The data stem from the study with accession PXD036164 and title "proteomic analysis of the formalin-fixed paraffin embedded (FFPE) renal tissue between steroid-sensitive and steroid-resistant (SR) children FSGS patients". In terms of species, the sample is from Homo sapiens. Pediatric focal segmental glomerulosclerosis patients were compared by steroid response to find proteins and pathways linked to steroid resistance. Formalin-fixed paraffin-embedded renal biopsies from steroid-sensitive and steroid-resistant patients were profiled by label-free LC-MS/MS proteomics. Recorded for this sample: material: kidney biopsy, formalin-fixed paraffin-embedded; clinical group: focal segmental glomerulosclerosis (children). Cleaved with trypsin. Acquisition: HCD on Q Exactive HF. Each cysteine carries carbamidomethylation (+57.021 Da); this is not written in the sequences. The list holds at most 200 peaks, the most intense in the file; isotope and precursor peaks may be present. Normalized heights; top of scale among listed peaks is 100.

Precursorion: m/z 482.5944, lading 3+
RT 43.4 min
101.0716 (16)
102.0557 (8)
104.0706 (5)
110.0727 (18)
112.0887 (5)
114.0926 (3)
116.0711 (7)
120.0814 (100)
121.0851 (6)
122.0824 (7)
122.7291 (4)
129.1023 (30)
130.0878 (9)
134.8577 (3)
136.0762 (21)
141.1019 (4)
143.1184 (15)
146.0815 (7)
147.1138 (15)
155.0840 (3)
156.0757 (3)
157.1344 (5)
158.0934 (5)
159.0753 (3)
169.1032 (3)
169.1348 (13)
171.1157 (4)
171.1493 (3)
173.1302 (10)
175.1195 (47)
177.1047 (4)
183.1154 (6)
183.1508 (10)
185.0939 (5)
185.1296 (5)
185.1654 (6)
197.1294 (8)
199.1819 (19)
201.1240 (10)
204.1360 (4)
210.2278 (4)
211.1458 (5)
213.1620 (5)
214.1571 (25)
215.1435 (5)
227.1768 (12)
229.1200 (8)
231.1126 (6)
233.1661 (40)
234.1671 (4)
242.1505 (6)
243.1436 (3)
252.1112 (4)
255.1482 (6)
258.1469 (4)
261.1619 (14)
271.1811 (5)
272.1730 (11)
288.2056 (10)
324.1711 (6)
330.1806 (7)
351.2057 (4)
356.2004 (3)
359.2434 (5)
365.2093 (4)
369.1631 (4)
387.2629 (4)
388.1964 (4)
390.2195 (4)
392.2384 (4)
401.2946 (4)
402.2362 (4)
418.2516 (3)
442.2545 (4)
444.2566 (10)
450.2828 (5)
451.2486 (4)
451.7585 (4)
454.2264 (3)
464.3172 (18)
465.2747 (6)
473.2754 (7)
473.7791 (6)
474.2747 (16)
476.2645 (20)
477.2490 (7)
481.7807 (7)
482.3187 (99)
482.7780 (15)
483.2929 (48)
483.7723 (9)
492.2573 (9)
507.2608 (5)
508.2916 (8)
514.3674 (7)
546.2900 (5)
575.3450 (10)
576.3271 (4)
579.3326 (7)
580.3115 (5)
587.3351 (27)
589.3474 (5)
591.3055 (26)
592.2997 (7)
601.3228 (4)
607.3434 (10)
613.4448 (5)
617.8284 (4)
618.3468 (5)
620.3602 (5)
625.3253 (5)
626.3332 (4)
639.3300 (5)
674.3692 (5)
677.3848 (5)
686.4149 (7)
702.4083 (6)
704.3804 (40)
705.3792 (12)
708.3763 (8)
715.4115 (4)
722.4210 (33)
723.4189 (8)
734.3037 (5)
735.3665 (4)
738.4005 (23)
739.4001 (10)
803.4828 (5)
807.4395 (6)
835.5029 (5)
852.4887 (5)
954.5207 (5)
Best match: (fo)-LVNHFVEEFKR
Certainty: about even
Marked peaks:
mz,ion
175.1195,y1
450.2828,y3
579.3326,y4
708.3763,y5
807.4395,y6
954.5207,y7
546.2900,y8^2
492.2573,b4
639.3300,b5
738.4005,b6
158.0934,y1-NH3
114.0926,a1
213.1620,a2
102.0557,E immonium
110.0727,H immonium
112.0887,R-NH3 immonium
120.0814,F immonium
121.0851,F immonium iso1
739.4001,b6 iso1